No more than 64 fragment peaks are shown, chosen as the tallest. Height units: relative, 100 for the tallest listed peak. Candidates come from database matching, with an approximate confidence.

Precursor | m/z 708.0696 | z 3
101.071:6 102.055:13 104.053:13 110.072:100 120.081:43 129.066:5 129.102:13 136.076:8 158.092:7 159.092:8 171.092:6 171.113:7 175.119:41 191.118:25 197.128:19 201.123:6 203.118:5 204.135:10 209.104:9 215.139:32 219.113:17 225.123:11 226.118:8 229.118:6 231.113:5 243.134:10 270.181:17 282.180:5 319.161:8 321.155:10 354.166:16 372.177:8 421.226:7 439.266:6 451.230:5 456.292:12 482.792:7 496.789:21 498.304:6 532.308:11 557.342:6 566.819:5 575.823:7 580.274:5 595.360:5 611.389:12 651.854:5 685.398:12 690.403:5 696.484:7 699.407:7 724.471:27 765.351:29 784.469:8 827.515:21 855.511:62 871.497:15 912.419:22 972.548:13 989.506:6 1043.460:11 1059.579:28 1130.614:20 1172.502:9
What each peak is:
y1 +R: 175.119
y4 +PAL: 456.292
y5 +T: 557.342
y6 +Q: 685.398
y7 +V: 784.469
y8 +S: 871.497
y9 +T: 972.548
y10 +S: 1059.579
y11 +A: 1130.614
b4: 498.304
b5 +L: 611.389
b6 +L: 724.471
b7 +M: 855.511
b8^2+ +H: 496.789
b9^2+ +A: 532.308
b10^2+ +S: 575.823
y1-17: 158.092
y4-17: 439.266
b10-18^2+: 566.819
a7: 827.515
int VE-28: 201.123
int HA: 209.104
int EL-28: 215.139
int EL-18: 225.123
int VE: 229.118
int EL: 243.134
int PAL: 282.180
imm. Q: 101.071
imm. E: 102.055
imm. M: 104.053
imm. H: 110.072
Proposed peptide: RLVELLMHASTSVQTPALR
Estimated confidence: 90%
Modifications: none
Chemical formula: C92H160N28O27S
Monoisotopic mass: 2121.1728 Da
Precursor error: +6.7 ppm
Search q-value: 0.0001
Protein: Importin subunit alpha (NCU01249, Q1K6K3)
Measured neutral mass: 2121.187 Da
Order taken from the database: R1-E4, P16-L18

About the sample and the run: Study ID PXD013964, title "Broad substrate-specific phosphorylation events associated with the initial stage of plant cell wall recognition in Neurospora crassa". Organism of origin: Neurospora crassa. The sample: strain: FGSC 2489; genotype: wild type; medium: Vogel's salts, pre-grown on 2% sucrose; treatment: glucomannodextrins; dose: 2 mM; time: 2 minute. Protein cleavage by trypsin. The experiment used Q Exactive as its mass spectrometer.